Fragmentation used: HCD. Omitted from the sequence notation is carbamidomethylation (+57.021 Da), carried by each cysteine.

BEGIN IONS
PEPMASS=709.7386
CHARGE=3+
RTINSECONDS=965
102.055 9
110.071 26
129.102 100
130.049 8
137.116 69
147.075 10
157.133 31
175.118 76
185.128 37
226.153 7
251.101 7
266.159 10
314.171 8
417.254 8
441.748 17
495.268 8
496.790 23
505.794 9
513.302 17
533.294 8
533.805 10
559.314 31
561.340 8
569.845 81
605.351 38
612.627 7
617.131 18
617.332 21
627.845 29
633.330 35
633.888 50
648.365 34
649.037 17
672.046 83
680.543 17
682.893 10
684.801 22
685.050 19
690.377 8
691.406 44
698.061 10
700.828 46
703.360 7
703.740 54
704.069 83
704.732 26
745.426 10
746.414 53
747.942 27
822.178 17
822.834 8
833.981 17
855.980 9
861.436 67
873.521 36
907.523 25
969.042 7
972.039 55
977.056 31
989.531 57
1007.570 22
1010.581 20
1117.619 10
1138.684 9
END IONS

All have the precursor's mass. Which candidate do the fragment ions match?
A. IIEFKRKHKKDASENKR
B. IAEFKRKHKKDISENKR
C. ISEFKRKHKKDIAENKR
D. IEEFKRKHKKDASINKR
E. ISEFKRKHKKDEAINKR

(B)
b and y ions with a match: 7 for A, 27 for B, 6 for C, 5 for D and 5 for E.

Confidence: 0.99
Marked peaks:
- 102.06: imm E
- 110.07: imm H
- 157.13: a2
- 175.12: y1
- 185.13: b2
- 266.16: int KH
- 314.17: b3
- 417.25: y3
- 495.27: y8^2
- 496.79: b8-H2O^2
- 505.79: b8^2
- 559.31: y9^2
- 561.34: b9-NH3^2
- 569.85: b9^2
- 605.35: y14^3
- 627.85: y10^2
- 633.33: y5
- 633.89: b10^2
- 648.37: y15^3
- 672.05: y16^3
- 682.89: b11-NH3^2
- 691.41: b11^2
- 703.74: prec-H2O^3
- 704.07: prec-NH3^3
- 745.43: b6
- 746.41: y6
- 747.94: b12^2
- 833.98: y13^2
- 855.98: b14^2
- 861.44: y7
- 873.52: b7
- 907.52: y14^2
- 972.04: y15^2
- 977.06: b16^2
- 989.53: y8
- 1007.57: y16^2
- 1010.58: b8
- 1117.62: y9
- 1138.68: b9